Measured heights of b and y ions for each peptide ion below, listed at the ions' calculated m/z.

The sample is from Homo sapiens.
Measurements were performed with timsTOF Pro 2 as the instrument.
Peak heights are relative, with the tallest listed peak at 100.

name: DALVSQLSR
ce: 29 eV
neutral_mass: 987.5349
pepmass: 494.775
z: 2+
mz: [300.16, 375.24, 399.22, 486.26, 503.29, 590.33, 614.31, 689.39, 802.48, 873.52]
intensity: [32.4, 5.7, 5.2, 15.6, 20.2, 78.1, 4.2, 100.0, 22.9, 11.8]
assignment: ["b3", "y3", "b4", "b5", "y4", "y5", "b6", "y6", "y7", "y8"]

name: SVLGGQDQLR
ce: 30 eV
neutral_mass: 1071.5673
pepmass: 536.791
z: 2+
mz: [288.20, 300.19, 357.21, 416.26, 531.29, 542.29, 659.35, 716.37, 773.39, 886.47, 898.46]
intensity: [5.5, 9.2, 4.3, 9.0, 12.9, 6.0, 9.0, 20.9, 81.3, 100.0, 2.9]
assignment: ["y2", "b3", "b4", "y3", "y4", "b6", "y5", "y6", "y7", "y8", "b9"]

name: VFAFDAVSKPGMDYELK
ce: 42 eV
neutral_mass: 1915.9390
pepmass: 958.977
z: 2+
mz: [318.18, 552.30, 580.28, 651.31, 667.33, 750.38, 837.41, 952.44, 965.51, 1080.54, 1167.57, 1337.68]
intensity: [46.5, 80.2, 26.7, 82.6, 55.8, 55.8, 100.0, 52.3, 26.7, 25.6, 24.4, 12.8]
assignment: ["b3", "y4", "b5", "b6", "y5", "b7", "b8", "y8", "b9", "y9", "y10", "y12"]

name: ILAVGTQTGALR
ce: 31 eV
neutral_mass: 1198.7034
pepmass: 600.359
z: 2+
mz: [227.18, 298.21, 359.24, 397.28, 416.26, 454.30, 517.31, 645.37, 746.42, 784.46, 803.44, 841.48, 902.51, 973.54, 1086.63]
intensity: [19.5, 31.6, 25.0, 27.9, 17.7, 18.4, 26.1, 21.0, 40.4, 9.2, 100.0, 25.4, 36.0, 47.1, 8.1]
assignment: ["b2", "b3", "y3", "b4", "y4", "b5", "y5", "y6", "y7", "b8", "y8", "b9", "y9", "y10", "y11"]

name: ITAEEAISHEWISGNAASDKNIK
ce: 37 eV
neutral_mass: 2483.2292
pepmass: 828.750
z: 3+
mz: [415.22, 502.33, 541.26, 544.26, 552.79, 609.33, 615.30, 634.30, 690.84, 702.37, 704.39, 728.38, 734.36, 762.87, 775.43, 815.41, 819.89, 835.42, 846.47, 855.41, 878.93, 935.48, 960.51, 970.99, 1017.53, 1035.52, 1081.52, 1100.04, 1104.56, 1113.03, 1135.56, 1169.57, 1186.08, 1217.65, 1267.60, 1380.68]
intensity: [57.9, 15.7, 36.3, 73.5, 52.0, 52.9, 49.0, 91.2, 66.7, 37.3, 55.9, 61.8, 22.5, 66.7, 51.0, 43.1, 100.0, 65.7, 47.1, 62.7, 58.8, 74.5, 10.8, 64.7, 9.8, 34.3, 39.2, 49.0, 31.4, 54.9, 89.2, 67.6, 49.0, 38.2, 52.9, 10.8]
assignment: ["b4", "y4", "b10^2", "b5", "y11^2", "y12^2", "b6", "b11^2", "b12^2", "y13^2", "y6", "b7", "b13^2", "b14^2", "y7", "b8", "b15^2", "y15^2", "y8", "b16^2", "y16^2", "y17^2", "y9", "y18^2", "y10", "y19^2", "b10", "y20^2", "y11", "b21^2", "y21^2", "b22^2", "y22^2", "y12", "b11", "b12"]

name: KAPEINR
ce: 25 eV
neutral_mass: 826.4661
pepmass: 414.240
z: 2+
mz: [289.16, 297.19, 402.25, 426.23, 531.29, 628.34, 653.36, 699.38]
intensity: [7.0, 10.9, 12.3, 7.3, 35.4, 100.0, 5.2, 57.4]
assignment: ["y2", "b3", "y3", "b4", "y4", "y5", "b6", "y6"]

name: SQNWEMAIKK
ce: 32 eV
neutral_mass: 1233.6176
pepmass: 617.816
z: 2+
mz: [216.10, 275.21, 330.14, 388.29, 459.33, 516.22, 590.37, 645.26, 719.41, 847.34, 905.49, 960.42, 1019.53, 1088.52, 1147.59]
intensity: [26.5, 20.0, 29.3, 26.0, 16.3, 35.8, 46.5, 47.0, 62.8, 25.6, 51.2, 28.8, 100.0, 10.2, 21.4]
assignment: ["b2", "y2", "b3", "y3", "y4", "b4", "y5", "b5", "y6", "b7", "y7", "b8", "y8", "b9", "y9"]

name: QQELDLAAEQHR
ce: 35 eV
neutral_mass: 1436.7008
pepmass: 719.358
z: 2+
mz: [257.12, 312.18, 386.17, 440.24, 499.25, 569.28, 614.28, 640.32, 711.35, 727.36, 798.40, 824.44, 869.44, 939.46, 1052.55, 1181.59]
intensity: [43.0, 19.7, 26.9, 41.3, 4.9, 43.5, 24.2, 60.1, 100.0, 11.7, 4.5, 65.9, 26.5, 24.7, 26.0, 20.2]
assignment: ["b2", "y2", "b3", "y3", "b4", "y4", "b5", "y5", "y6", "b6", "b7", "y7", "b8", "y8", "y9", "y10"]

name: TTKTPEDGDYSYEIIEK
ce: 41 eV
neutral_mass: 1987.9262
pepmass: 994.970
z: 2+
mz: [331.20, 389.24, 432.25, 502.32, 631.37, 658.34, 773.37, 794.43, 881.46, 945.42, 1044.52, 1108.48, 1195.51, 1216.57, 1331.60, 1487.62, 1557.70, 1600.70, 1658.74]
intensity: [44.0, 35.1, 100.0, 46.6, 30.9, 25.7, 36.1, 25.7, 17.3, 30.9, 20.9, 22.5, 33.0, 22.0, 27.2, 23.6, 16.7, 22.0, 18.8]
assignment: ["b3", "y3", "b4", "y4", "y5", "b6", "b7", "y6", "y7", "b9", "y8", "b10", "b11", "y10", "y11", "b13", "y13", "b14", "y14"]

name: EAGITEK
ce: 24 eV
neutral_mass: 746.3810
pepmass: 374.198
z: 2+
mz: [276.16, 377.20, 472.24, 490.29, 547.31, 618.35]
intensity: [24.8, 94.5, 21.2, 32.1, 100.0, 25.9]
assignment: ["y2", "y3", "b5", "y4", "y5", "y6"]